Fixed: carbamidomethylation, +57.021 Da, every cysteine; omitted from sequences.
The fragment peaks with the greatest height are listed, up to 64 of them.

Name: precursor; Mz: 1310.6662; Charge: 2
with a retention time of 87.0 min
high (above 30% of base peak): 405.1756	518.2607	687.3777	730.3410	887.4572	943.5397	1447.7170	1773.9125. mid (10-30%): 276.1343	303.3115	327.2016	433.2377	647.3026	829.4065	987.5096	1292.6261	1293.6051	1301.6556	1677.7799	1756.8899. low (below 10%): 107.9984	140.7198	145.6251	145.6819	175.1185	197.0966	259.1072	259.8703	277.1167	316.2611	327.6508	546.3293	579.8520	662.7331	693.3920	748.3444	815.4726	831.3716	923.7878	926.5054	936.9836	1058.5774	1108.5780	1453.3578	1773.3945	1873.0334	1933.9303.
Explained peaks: 175.1185 is y1 | 259.1072 is b2-18 | 276.1343 is FQ internal | 277.1167 is b2 | 327.2016 is PTK internal | 405.1756 is b3 | 518.2607 is b4 | 647.3026 is b5 | 687.3777 is y7 | 730.3410 is b6-18 | 748.3444 is b6 | 815.4726 is y8 | 829.4065 is b7-18 | 887.4572 is y16^2 | 926.5054 is y9-17 | 936.9836 is y17^2 | 943.5397 is y9 | 987.5096 is y18^2 | 1108.5780 is y20^2 | 1301.6556 is prec-18^2 | 1447.7170 is y13 | 1677.7799 is b14 | 1756.8899 is y16-17 | 1773.9125 is y16 | 1933.9303 is b16
Hits:
1) [Acetyl]-SFQIETVPTKPYEDQKPGTSGLR - 0.99
Explained intensity: 78%
Precursor neutral mass: 2619.318 Da

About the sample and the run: Protein digestion was performed with trypsin. MS2 fragmentation method: HCD.